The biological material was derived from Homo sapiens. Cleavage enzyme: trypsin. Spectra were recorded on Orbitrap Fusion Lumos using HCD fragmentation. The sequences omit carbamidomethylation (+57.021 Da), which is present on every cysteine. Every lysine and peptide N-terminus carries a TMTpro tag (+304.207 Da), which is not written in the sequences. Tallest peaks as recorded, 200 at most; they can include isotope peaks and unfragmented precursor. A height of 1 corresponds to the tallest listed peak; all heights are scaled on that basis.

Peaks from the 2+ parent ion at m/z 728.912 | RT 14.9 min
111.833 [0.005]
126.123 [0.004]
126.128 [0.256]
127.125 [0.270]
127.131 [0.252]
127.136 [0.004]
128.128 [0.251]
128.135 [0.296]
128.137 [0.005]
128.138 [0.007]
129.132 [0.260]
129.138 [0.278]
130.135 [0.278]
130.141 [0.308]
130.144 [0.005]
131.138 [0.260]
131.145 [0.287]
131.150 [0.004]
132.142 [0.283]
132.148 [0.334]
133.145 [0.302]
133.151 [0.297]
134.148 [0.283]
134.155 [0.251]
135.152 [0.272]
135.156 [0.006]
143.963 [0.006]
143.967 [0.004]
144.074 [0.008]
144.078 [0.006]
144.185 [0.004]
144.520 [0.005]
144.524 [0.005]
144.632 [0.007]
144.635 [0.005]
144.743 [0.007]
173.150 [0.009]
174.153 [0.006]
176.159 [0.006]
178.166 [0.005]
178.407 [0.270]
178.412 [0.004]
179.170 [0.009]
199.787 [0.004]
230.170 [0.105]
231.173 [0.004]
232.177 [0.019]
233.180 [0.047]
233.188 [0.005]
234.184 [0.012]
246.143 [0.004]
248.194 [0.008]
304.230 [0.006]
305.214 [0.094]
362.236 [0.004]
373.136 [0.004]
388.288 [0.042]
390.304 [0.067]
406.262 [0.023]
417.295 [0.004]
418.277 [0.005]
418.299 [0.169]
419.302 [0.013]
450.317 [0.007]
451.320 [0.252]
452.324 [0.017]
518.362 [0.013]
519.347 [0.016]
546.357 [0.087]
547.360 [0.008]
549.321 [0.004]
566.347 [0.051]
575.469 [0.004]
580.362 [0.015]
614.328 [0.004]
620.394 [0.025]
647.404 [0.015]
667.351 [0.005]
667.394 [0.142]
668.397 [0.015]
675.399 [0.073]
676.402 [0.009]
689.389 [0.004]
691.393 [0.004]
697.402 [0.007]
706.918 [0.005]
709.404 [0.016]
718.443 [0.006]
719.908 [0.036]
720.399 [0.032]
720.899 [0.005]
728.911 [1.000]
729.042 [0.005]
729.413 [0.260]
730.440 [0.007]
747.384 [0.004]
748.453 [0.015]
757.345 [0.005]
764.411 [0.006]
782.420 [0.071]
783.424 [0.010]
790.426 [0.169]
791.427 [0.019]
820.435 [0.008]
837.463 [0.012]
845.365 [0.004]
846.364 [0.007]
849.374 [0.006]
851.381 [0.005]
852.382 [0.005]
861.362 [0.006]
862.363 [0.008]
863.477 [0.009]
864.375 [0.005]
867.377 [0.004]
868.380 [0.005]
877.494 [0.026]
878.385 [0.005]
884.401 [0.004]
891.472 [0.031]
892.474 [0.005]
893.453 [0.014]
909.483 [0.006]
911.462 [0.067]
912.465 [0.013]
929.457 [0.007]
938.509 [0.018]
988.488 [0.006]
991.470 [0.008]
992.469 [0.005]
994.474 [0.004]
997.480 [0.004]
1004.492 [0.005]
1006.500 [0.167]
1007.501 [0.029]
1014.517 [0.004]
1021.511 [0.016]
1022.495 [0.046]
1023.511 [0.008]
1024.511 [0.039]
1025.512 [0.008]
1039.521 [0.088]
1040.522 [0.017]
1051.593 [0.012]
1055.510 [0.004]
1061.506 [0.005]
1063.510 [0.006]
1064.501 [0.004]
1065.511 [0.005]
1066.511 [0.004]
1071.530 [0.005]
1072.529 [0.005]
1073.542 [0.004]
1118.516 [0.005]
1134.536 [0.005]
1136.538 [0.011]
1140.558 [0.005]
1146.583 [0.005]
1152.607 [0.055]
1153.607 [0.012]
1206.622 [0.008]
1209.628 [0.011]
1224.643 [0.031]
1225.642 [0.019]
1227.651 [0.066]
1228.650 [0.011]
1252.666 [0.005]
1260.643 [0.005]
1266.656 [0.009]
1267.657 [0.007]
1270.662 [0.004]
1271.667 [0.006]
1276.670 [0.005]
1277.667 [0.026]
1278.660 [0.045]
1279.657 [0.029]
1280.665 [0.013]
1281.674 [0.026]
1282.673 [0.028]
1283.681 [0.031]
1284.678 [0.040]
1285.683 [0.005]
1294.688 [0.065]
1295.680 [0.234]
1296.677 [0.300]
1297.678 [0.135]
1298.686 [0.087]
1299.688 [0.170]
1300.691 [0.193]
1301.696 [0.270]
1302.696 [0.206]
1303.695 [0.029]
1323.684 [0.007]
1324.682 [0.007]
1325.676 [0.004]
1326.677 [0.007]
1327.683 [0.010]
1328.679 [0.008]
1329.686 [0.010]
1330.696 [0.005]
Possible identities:
1. LQEDTDK: very high
Modifications: only the fixed ones
Molecular formula: C50[13C]14H107N11[15N]4O22
Calculated monoisotopic mass: 1455.8066 Da
Matched intensity: 71%
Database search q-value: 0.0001
Taxon: Homo sapiens
Residues whose order the peaks leave open: none
Fragment assignments:
ion	m/z
y1	451.320
y2	566.347
y3	667.394
y4	782.420
y5	911.462
y6	1039.521
b1	418.299
b2	546.357
b3	675.399
b4	790.426
b5	891.472
b6	1006.500
y2-NH3	549.321
y4-H2O	764.411
y5-H2O	893.453
y6-H2O	1021.511
y6-NH3	1022.495
b6-H2O	988.488
a1	390.304
a2	518.362
a3	647.404
a5	863.477
prec-H2O++	719.908
prec-NH3++	720.399
prec++	728.911
internal QED	373.136
intact tag	305.214
tag reporter	126.123
tag reporter	126.128
tag reporter	127.125
tag reporter	127.131
tag reporter	127.136
tag reporter	128.128
tag reporter	128.135
tag reporter	128.137
tag reporter	128.138
tag reporter	129.132
tag reporter	129.138
tag reporter	130.135
tag reporter	130.141
tag reporter	130.144
tag reporter	131.138
tag reporter	131.145
tag reporter	131.150
tag reporter	132.142
tag reporter	132.148
tag reporter	133.145
tag reporter	133.151
tag reporter	134.148
tag reporter	134.155
tag reporter	135.152
tag reporter	135.156
b1 isotope	419.302
y1 isotope	452.324
b2 isotope	547.360
y3 isotope	668.397
b3 isotope	676.402
prec-NH3++ isotope	720.899
prec++ isotope	729.413
y4 isotope	783.424
b4 isotope	791.427
b5 isotope	892.474
y5 isotope	912.465
b6 isotope	1007.501
y6 isotope	1040.522